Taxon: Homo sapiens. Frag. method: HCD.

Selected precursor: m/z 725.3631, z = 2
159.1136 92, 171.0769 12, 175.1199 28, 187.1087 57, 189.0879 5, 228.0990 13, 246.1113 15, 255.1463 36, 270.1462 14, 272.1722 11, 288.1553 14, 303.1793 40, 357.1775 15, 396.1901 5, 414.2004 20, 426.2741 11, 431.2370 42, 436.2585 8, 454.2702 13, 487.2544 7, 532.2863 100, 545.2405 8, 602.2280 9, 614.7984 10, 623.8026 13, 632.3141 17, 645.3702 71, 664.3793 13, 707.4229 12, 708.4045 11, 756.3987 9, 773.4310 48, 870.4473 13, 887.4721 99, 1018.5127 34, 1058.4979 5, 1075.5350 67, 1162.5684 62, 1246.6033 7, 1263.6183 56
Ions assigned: 175.1199 = y1 +R, 303.1793 = y2 +Q, 431.2370 = y3 +Q, 532.2863 = y4 +T, 645.3702 = y5 +L, 773.4310 = y6 +Q, 887.4721 = y7 +N, 1018.5127 = y8 +M, 1075.5350 = y9 +G, 1162.5684 = y10 +S, 1263.6183 = y11 +T, 632.3141 = y11 2+, 187.1087 = b2 +SV, 288.1553 = b3 +T, 756.3987 = y6-NH3, 870.4473 = y7-NH3, 623.8026 = y11-NH3 2+, 270.1462 = b3-H2O, 357.1775 = b4-H2O, 414.2004 = b5-H2O, 545.2405 = b6-H2O, 159.1136 = a2, 171.0769 = int TS-H2O, 189.0879 = int TS, 228.0990 = int TSG-H2O, 246.1113 = int TSG
Suggested sequence: SVTSGMNQLTQQR
Match confidence: confident
Also possible: n/a
PTMs: none
Molecular formula: C57H100N20O22S
Calculated mass: 1448.7042 Da
Intensity explained: 86%
Organism: Homo sapiens
Stretches of unproven order: S1-V2